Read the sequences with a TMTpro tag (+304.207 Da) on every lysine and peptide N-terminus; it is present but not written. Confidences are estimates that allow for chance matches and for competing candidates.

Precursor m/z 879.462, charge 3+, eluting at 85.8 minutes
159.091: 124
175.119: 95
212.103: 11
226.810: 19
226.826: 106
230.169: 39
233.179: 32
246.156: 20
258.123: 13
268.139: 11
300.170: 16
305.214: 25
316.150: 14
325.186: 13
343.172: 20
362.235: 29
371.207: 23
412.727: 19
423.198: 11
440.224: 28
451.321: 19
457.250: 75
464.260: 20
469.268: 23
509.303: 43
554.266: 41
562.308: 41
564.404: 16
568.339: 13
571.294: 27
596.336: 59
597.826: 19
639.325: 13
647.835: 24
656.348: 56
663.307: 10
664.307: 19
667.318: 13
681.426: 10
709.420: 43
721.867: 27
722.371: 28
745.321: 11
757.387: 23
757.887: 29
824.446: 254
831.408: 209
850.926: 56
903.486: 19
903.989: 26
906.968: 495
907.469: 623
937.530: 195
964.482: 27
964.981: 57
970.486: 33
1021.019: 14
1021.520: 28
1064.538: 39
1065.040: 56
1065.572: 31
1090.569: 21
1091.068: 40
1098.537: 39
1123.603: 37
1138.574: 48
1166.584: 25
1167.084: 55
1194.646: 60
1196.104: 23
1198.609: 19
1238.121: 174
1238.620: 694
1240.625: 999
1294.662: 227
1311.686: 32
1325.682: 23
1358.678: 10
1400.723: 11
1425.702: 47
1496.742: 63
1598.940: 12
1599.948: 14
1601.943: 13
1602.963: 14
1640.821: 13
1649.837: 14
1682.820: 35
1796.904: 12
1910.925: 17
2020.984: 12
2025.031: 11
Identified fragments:
* 907.469 = y15++ isotope
* 906.968 = y15++
* 824.446 = b5
* 1294.662 = y11-NH3
* 831.408 = y7
* 937.530 = b6
* 159.091 = imm W
* 175.119 = y1
* 457.250 = y4
* 1496.742 = y13-NH3
* 1194.646 = b8
* 596.336 = b3
* 964.981 = y16++ isotope
* 1065.040 = y18++ isotope
* 656.348 = y11++
* 1425.702 = y12-NH3
* 509.303 = b2
* 709.420 = b4
* 554.266 = y5-NH3
* 1091.068 = b16++ isotope
* 1098.537 = y9-NH3
* 1064.538 = y18++
* 1123.603 = b7
* 1682.820 = y14-NH3
* 970.486 = y8-NH3
* 1311.686 = y11
* 757.887 = y13++ isotope
* 362.235 = b1
* 440.224 = y4-NH3
* 722.371 = y12++ isotope
* 1021.520 = y17++ isotope
* 964.482 = y16++
* 571.294 = y5
* 721.867 = y12++
* 903.989 = b13++ isotope
* 305.214 = tag ion
* 647.835 = y11-NH3++
* 371.207 = int LWA
* 757.387 = y13++
* 1325.682 = b9
* 1196.104 = b18++
* 1090.569 = b16++
* 343.172 = y3-NH3
* 246.156 = y2
* 903.486 = b13++
* 1910.925 = y16-NH3
* 300.170 = int LW
* 316.150 = int SID
* 1021.019 = y17++
* 325.186 = int PVQ
* 258.123 = int WA
* 568.339 = a3
* 212.103 = int NP
* 681.426 = a4
Proposed peptide: GFSIDLWAMPVQRPYNPNAR
Confidence: confident
Could also be: none found
Modifications: only the fixed ones
Cleavages seen: 14 of 19
Measured neutral mass: 2635.364 Da

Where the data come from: The digest was prepared with trypsin. Which instrument? Orbitrap Fusion Lumos.